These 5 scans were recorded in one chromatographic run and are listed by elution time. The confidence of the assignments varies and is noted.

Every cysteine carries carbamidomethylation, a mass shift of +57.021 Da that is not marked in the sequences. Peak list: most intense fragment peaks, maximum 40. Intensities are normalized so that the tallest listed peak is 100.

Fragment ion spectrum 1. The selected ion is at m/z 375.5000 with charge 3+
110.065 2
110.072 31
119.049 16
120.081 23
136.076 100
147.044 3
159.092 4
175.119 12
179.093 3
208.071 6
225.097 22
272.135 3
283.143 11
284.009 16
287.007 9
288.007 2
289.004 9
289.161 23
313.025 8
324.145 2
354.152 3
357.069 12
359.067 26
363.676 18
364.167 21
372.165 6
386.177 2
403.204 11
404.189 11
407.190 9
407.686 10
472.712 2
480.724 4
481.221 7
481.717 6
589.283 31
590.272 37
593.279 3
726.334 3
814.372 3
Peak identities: 175.119 is y1, 289.161 is y2, 404.189 is y3, 590.272 is y4, 364.167 is y5++, 814.372 is y6, 407.686 is y6++, 481.221 is y7++, 272.135 is y2-NH3, 386.177 is y3-H2O, 472.712 is y7-NH3++, 283.143 is a2, 225.097 is SH internal, 324.145 is HW internal, 372.165 is FSH internal, 110.072 is immonium H, 120.081 is immonium F, 136.076 is immonium Y, 159.092 is immonium W
Best hit: YFSHWN(deam)NR
Chance of being right: 0.98
PTMs: deamidation on N6
Monoisotopic mass: 1123.4835 Da
Taxon: Homo sapiens
Stretches of unproven order: none

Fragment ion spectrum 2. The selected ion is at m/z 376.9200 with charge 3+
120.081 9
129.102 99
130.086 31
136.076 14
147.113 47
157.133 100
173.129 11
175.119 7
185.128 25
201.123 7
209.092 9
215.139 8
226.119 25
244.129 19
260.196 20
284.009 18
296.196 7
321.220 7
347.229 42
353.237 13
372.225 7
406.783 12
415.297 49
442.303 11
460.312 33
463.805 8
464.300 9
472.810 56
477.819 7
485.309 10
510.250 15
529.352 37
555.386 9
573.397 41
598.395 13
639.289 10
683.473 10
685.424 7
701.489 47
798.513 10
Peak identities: 147.113 is y1, 260.196 is y2, 347.229 is y3, 460.312 is y4, 573.397 is y5, 701.489 is y6, 415.297 is y7++, 472.810 is y8++, 529.352 is y9++, 353.237 is y9+++, 185.128 is b2, 129.102 is y1-H2O, 130.086 is y1-NH3, 442.303 is y4-H2O, 555.386 is y5-H2O, 406.783 is y7-NH3++, 463.805 is y8-H2O++, 464.300 is y8-NH3++, 157.133 is a2, 173.129 is LS-CO internal, 201.123 is LS internal, 244.129 is DK internal, 372.225 is DKK internal, 485.309 is LDKK internal
Best hit: ALDKKLLSLK
Chance of being right: 0.90
PTMs: none
Monoisotopic mass: 1127.7278 Da
Taxon: Homo sapiens
Stretches of unproven order: none

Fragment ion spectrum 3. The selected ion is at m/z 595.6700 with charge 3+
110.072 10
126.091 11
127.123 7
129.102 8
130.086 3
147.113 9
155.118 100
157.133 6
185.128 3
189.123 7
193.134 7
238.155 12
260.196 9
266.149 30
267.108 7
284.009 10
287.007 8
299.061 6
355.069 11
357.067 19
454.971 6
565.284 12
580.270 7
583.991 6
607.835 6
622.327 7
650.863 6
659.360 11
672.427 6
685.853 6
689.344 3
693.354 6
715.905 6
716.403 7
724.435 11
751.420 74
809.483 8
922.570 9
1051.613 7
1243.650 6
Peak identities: 147.113 is y1, 260.196 is y2, 672.427 is y6, 809.483 is y7, 922.570 is y8, 1051.613 is y9, 659.360 is y11++, 715.905 is y12++, 751.420 is y13++, 129.102 is y1-H2O, 130.086 is y1-NH3, 266.149 is b2-H2O, 110.072 is immonium H, 716.403 is y12++ isotope
Best hit: (ac)-LQAIEHELHELGLLK
Chance of being right: 0.99
PTMs: acetylation on the N-terminus
Monoisotopic mass: 1783.9832 Da
Taxon: Homo sapiens
Stretches of unproven order: L1-Q2, E5-H6, E10-L13

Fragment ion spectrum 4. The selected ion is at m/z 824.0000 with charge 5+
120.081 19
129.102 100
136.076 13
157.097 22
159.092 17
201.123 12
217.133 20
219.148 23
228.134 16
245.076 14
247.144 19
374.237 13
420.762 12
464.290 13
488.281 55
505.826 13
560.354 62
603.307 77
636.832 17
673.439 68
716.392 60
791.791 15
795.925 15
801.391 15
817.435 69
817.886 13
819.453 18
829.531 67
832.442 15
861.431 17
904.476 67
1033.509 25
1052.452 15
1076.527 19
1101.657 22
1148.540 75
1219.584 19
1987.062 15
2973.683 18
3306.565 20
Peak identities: 374.237 is y3, 488.281 is y4, 603.307 is y5, 716.392 is y6, 817.435 is y7, 904.476 is y8, 1033.509 is y9, 1148.540 is y10, 157.097 is b2, 829.531 is b8, 129.102 is a2, 228.134 is NL internal, 245.076 is DE internal, 560.354 is PVLHL internal, 673.439 is PVLHLI internal, 120.081 is immonium F, 159.092 is immonium W
Best hit: GVPVLHLIPSPFPEVWHTMDDNEENLDESTIDNLNK via the M+1 peak
Chance of being right: 0.80
Also possible: GVPVLHLIPSPFPEVWHTMDDN(deam)EENLDESTIDNLNK 0.05; GVPVLHLIPSPFPEVWHTMDDNEEN(deam)LDESTIDNLNK 0.05
Taxon: Homo sapiens

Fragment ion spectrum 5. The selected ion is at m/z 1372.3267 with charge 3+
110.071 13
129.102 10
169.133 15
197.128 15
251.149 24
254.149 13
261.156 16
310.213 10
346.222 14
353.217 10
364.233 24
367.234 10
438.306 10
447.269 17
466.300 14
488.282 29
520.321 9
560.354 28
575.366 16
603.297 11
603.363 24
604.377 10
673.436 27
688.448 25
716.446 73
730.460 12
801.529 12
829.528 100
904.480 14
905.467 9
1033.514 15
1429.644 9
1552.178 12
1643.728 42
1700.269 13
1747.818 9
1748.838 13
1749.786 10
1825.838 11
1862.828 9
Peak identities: 261.156 is y2, 488.282 is y4, 904.480 is y8, 1033.514 is y9, 1747.818 is y15, 1862.828 is y16, 1643.728 is y28++, 254.149 is b3, 353.217 is b4, 466.300 is b5, 603.363 is b6, 716.446 is b7, 829.528 is b8, 129.102 is a2, 438.306 is a5, 575.366 is a6, 688.448 is a7, 801.529 is a8, 169.133 is VP-CO internal, 197.128 is VP internal, 251.149 is LH internal, 310.213 is PVL internal, 364.233 is LHL internal, 447.269 is PVLH internal, 560.354 is PVLHL internal, 673.436 is PVLHLI internal, 110.071 is immonium H
Best hit: GVPVLHLIPSPFPEVWHTMDDNEENLDESTIDNLNK
Chance of being right: 0.90
PTMs: none
Monoisotopic mass: 4113.9630 Da
Taxon: Homo sapiens
Stretches of unproven order: G1-P3, P9-D20, N22-D27, S29-D32, N33-L34, N35-K36

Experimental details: The sample originates from Homo sapiens. Proteins were proteolysed with trypsin. Precursors were fragmented using HCD.